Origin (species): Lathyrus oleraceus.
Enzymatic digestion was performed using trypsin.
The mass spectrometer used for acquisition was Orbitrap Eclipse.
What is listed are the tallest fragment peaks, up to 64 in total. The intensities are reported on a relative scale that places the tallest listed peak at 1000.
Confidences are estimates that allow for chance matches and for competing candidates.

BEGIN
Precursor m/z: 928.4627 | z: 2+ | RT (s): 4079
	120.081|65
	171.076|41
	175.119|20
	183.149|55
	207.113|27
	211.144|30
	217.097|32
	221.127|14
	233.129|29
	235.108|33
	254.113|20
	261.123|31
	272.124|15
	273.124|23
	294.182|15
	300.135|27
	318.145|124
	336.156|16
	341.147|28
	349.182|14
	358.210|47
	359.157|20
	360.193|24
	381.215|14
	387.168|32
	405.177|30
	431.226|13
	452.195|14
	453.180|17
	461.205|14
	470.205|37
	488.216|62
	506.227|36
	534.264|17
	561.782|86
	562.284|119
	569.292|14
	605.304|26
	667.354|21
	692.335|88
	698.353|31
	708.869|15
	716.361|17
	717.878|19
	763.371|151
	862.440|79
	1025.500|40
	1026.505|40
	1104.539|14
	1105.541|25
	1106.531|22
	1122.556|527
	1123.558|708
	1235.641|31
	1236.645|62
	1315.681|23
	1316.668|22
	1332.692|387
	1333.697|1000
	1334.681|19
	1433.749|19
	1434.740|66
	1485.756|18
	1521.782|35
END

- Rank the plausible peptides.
  FSTSTPLPYVASANASSR
Chance of being right: 99%

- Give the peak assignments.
  y1 +R	175.119
y3 +SS	349.182
y5 +NA	534.264
y6 +A	605.304
y7 +S	692.335
y8 +A	763.371
y9 +V	862.440
y10 +Y	1025.500
y11 +P	1122.556
y11 2+	561.782
y12 +L	1235.641
y13 +P	1332.692
y14 +T	1433.749
b2 +FS	235.108
b3 +T	336.156
y11-H2O	1104.539
b2-H2O	217.097
b3-H2O	318.145
b4-H2O	405.177
b5-H2O	506.227
b7-H2O	716.361
a2	207.113
internal PL-CO	183.149
internal PL	211.144
internal PY-CO	233.129
internal PY	261.123
internal PYV	360.193
imm F	120.081
y11 2+ isotope	562.284
y10 isotope	1026.505
y11 isotope	1123.558

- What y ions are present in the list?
  y1, y3, y5, y6, y7, y8, y9, y10, y11, y12, y13 and y14.

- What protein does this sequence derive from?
  Chlorophyll a-b binding protein, chloroplastic (KIW84_012438, A0A9D5GWC2, Pisum sativum), residues 25 to 42.